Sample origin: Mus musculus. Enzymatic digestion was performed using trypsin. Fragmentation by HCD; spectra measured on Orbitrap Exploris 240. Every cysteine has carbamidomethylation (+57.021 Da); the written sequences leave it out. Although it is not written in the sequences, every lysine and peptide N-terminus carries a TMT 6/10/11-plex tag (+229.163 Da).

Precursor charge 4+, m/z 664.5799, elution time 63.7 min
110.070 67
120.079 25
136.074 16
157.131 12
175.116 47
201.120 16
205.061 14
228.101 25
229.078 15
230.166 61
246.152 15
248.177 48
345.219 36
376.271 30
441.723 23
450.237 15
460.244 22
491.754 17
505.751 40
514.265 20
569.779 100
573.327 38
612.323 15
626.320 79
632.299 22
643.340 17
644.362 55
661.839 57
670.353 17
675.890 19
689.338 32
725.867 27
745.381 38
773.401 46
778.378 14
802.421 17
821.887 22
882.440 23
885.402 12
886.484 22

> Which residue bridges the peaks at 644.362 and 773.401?
The residue mass of glutamate (E) is 129.043, which matches the gap of 129.039.

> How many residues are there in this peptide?
The peptide is 22 residues long.

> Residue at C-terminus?
Arginine, written R.

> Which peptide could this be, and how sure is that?
* DGETIHQQLAQM[+15.9949]GDLEAIDVAR	very strong

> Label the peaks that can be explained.
175.116 (y1) | 246.152 (y2) | 345.219 (y3) | 460.244 (y4) | 573.327 (y5) | 644.362 (y6) | 773.401 (y7) | 886.484 (y8) | 632.299 (b4) | 745.381 (b5) | 882.440 (b6) | 441.723 (b6^2) | 505.751 (b7^2) | 569.779 (b8^2) | 626.320 (b9^2) | 661.839 (b10^2) | 725.867 (b11^2) | 885.402 (b14^2) | 205.061 (M[+15.9949]G internal) | 110.070 (imm(H)) | 230.166 (cleaved tag)